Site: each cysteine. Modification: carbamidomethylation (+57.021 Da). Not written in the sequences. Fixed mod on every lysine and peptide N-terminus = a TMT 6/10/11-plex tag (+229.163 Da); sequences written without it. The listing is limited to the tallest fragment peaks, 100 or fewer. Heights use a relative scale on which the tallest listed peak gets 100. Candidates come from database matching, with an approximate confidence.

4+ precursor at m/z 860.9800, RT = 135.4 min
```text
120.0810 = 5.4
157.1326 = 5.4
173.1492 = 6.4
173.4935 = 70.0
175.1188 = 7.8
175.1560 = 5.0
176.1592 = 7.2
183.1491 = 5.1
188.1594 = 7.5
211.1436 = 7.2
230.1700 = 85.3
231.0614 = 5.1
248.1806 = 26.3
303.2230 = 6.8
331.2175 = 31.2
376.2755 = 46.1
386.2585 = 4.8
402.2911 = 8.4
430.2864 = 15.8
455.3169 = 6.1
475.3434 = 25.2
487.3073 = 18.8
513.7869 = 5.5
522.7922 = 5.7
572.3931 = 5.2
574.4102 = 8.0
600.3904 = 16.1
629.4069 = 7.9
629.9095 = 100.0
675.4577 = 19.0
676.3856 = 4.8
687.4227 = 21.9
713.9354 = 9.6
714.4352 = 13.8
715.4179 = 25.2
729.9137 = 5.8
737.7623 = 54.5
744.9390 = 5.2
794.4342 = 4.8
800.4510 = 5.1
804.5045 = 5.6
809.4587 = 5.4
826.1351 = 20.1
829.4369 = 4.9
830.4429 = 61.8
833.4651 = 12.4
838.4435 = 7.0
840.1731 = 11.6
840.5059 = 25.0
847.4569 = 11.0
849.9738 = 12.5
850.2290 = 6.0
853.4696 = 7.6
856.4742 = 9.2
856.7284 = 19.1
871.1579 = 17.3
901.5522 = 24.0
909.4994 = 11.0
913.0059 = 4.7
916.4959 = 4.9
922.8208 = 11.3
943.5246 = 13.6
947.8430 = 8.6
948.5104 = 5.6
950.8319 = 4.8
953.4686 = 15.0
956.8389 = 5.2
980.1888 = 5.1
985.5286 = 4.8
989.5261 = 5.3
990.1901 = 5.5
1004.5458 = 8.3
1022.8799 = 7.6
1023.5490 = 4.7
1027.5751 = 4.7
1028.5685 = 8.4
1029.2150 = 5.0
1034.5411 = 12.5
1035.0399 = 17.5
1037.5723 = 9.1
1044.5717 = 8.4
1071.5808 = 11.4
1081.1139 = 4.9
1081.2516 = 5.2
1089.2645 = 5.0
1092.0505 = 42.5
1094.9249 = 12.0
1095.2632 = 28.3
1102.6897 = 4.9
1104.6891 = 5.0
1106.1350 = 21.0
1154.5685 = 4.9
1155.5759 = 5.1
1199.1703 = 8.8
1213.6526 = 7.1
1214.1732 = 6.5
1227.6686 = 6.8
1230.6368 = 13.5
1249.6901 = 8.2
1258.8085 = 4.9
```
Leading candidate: TVGIDDITGEPLVQREDDKPETVVK
Reliability: firm, 99%
Monoisotopic mass: 3439.9019 Da; Share of listed intensity explained: 64%; Protein match: GTP:AMP phosphotransferase AK3, mitochondrial (AK3, A0A8D1W4U1); Protein positions: 147-171; Species: Sus scrofa; Neutral mass: 3439.891 Da; Residues the ladder does not order: G9-E10, P11-R15
Explained peaks: PL-CO internal at 183.1491, PL internal at 211.1436, cleaved tag at 230.1700, DD internal at 231.0614, a1 at 303.2230, b1 at 331.2175, y1 at 376.2755, a2 at 402.2911, b2 at 430.2864, KP internal at 455.3169, y2 at 475.3434, b3 at 487.3073, a4 at 572.3931, y3 at 574.4102, b4 at 600.3904, y7++ at 629.9095, y4 at 675.4577, y8++ at 687.4227, b5 at 715.4179, y15+++ at 737.7623, y9++ at 744.9390, y10-H2O++ at 800.4510, y5 at 804.5045, y10++ at 809.4587, b6 at 830.4429, y18+++ at 833.4651, b19+++ at 847.4569, p-H2O++++ at 856.4742, p-NH3++++ at 856.7284, y19+++ at 871.1579, y6 at 901.5522, y20+++ at 909.4994, b21+++ at 922.8208, b7 at 943.5246, y21+++ at 947.8430, b23+++ at 989.5261, y23+++ at 1004.5458, b17++ at 1034.5411, b17++ 13C at 1035.0399, y24+++ at 1037.5723, b8 at 1044.5717, b18++ at 1092.0505, y15++ at 1106.1350, y17++ at 1199.1703, b10 at 1230.6368, y18++ at 1249.6901, y7 at 1258.8085

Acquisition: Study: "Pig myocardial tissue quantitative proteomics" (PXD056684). Taxon: Sus scrofa domesticus. Protease: trypsin. Acquisition: HCD on Orbitrap Fusion.